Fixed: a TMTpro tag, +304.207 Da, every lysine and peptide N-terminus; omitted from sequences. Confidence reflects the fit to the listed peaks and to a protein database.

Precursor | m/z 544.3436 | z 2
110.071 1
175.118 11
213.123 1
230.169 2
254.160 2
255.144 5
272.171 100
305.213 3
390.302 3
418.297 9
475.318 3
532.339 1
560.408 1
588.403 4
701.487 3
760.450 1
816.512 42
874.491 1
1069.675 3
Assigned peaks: 175.118 y1 | 254.160 y2-H2O | 255.144 y2-NH3 | 272.171 y2 | 305.213 intact tag | 390.302 a1 | 418.297 b1 | 475.318 b2 | 560.408 a3 | 588.403 b3 | 701.487 b4 | 816.512 b5
Candidate: IGLLDPR (very high, 99%)
PTMs: only the fixed ones
Monoisotopic mass: 1086.6722 Da
Matched intensity: 94%
Bonds covered: 6 of 6
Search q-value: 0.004
Organism: Mus musculus
Precursor neutral mass: 1086.673 Da
Order taken from the database: none

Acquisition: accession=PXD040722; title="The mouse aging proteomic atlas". Biological source: Mus musculus. Sample conditions: strain: C57BL/6J; genotype: wild type; mixed in run: ages 6, 15, 24 and 30 months. The proteins were cleaved with trypsin. The instrument in this experiment was Orbitrap Fusion Lumos.